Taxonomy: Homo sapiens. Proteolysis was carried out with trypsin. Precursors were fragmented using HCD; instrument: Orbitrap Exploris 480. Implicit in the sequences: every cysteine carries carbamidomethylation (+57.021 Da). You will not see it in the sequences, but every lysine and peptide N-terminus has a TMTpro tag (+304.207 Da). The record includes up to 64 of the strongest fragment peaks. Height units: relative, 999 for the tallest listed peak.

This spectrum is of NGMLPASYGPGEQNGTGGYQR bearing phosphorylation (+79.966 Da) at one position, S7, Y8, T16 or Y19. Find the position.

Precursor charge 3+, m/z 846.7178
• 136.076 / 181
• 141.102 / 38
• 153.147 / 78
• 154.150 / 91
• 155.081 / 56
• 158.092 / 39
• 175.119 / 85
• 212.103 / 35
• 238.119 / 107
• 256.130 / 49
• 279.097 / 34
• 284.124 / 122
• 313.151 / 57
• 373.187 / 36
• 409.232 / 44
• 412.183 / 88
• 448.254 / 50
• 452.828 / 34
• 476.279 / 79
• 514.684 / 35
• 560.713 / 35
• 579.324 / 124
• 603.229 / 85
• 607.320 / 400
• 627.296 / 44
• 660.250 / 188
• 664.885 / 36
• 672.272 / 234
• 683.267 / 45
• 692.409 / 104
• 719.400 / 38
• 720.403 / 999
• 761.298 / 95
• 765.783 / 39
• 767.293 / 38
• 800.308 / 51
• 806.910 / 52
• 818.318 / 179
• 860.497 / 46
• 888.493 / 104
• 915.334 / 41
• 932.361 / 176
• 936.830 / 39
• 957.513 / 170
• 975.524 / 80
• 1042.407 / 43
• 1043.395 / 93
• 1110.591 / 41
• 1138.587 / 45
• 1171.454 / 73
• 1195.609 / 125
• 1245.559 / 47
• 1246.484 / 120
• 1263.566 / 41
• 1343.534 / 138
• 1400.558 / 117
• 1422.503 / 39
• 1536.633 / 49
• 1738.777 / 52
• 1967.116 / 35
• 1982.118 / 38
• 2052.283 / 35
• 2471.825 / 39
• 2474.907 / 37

The modified site is Y19, giving NGMLPASYGPGEQNGTGGY[Phospho]QR. Fits Y19, not T16: y4 at 603.229 and y5 at 660.250. Y19 accounts for y5 at 660.250, y12^2 at 672.272 and y7 at 818.318, which Y8 cannot do. The observation of y5 at 660.250, y12^2 at 672.272 and y7 at 818.318 is consistent with Y19 and inconsistent with S7.

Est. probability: 0.99
Assignments: 136.076: Y immonium | 155.081: int GP | 158.092: y1-NH3 | 175.119: y1 | 212.103: int GPG | 238.119: int PAS-H2O | 256.130: int PAS | 284.124: int PGE | 412.183: int PGEQ | 476.279: b2 | 579.324: a3 | 603.229: y4 | 607.320: b3 | 660.250: y5 | 672.272: y12^2 | 692.409: a4 | 720.403: b4 | 761.298: y6 | 800.308: y7-H2O | 818.318: y7 | 860.497: a6 | 888.493: b6 | 915.334: y8-NH3 | 932.361: y8 | 957.513: b7-H2O | 975.524: b7 | 1042.407: y9-H2O | 1043.395: y9-NH3 | 1110.591: a8 | 1138.587: b8 | 1171.454: y10-H2O | 1195.609: b9 | 1246.484: y11 | 1343.534: y12 | 1400.558: y13